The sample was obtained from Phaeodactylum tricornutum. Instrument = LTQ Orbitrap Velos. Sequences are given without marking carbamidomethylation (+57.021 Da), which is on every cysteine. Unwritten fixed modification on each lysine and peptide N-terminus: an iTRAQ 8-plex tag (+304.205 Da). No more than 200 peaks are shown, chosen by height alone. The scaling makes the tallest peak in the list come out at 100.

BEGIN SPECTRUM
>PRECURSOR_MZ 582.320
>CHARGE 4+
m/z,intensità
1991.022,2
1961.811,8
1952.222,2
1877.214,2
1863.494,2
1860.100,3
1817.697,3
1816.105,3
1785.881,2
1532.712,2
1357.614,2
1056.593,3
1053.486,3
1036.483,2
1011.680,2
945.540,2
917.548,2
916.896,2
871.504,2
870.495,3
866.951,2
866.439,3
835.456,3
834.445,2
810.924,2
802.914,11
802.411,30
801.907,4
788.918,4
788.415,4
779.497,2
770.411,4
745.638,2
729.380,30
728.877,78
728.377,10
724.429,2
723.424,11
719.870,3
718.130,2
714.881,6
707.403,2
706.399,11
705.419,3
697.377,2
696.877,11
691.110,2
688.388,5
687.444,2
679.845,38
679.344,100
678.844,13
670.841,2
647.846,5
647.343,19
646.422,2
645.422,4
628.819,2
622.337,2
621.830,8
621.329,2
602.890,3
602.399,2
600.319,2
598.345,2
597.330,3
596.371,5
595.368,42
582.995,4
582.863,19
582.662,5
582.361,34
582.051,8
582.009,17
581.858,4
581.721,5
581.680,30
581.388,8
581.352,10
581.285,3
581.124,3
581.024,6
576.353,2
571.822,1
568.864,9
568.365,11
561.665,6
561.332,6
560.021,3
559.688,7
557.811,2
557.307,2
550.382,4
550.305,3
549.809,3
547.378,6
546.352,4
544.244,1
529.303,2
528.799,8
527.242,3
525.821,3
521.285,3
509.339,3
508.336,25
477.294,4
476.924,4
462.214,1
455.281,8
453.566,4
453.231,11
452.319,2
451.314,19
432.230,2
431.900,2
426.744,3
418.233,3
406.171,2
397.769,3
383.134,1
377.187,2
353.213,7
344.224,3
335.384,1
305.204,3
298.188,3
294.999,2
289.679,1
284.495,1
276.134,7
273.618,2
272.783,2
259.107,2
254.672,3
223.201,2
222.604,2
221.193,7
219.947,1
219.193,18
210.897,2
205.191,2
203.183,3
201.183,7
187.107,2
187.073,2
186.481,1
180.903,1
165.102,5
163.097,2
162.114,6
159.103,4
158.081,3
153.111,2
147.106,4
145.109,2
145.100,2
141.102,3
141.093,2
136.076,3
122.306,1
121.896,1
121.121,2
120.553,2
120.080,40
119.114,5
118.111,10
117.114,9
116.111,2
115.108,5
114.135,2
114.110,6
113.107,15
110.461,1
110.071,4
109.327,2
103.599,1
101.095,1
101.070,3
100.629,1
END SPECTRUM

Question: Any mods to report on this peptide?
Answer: Yes: oxidation on M4.

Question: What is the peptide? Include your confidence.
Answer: GKDM(+15.99)GEDVFQSGK, probability 0.99

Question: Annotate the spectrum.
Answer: 101.070 imm. Q | 113.107 reporter ion | 114.110 reporter ion | 115.108 reporter ion | 116.111 reporter ion | 117.114 reporter ion | 118.111 reporter ion | 119.114 reporter ion | 121.121 reporter ion | 187.073 GE internal | 254.672 y2²⁺ | 276.134 FQ internal | 298.188 y3²⁺ | 353.213 y4-H2O²⁺ | 397.769 b2²⁺ | 426.744 y5-H2O²⁺ | 451.314 y1 | 452.319 y1 13C | 455.281 b3²⁺ | 508.336 y2 | 509.339 y2 13C | 528.799 b4²⁺ | 529.303 b4²⁺ 13C | 557.307 b5²⁺ | 557.811 b5²⁺ 13C | 595.368 y3 | 596.371 y3 13C | 621.830 b6²⁺ | 622.337 b6²⁺ 13C | 679.344 b7²⁺ | 679.845 b7²⁺ 13C | 705.419 y4-H2O | 706.399 y4-NH3 | 707.403 y4-NH3 13C | 719.870 b8-H2O²⁺ | 723.424 y4 | 724.429 y4 13C | 728.877 b8²⁺ | 729.380 b8²⁺ 13C | 802.411 b9²⁺ | 802.914 b9²⁺ 13C | 866.439 b10²⁺ | 866.951 b10²⁺ 13C | 870.495 y5 | 871.504 y5 13C | 1056.593 b4 | 1532.712 y11

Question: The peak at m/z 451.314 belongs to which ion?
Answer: The signal at m/z 451.314 is annotated y1: the last residue (K), charge 1+.

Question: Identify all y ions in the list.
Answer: y1, y2, y3, y4, y5 and y11.

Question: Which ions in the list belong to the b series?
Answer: b2, b3, b4, b5, b6, b7, b8, b9 and b10.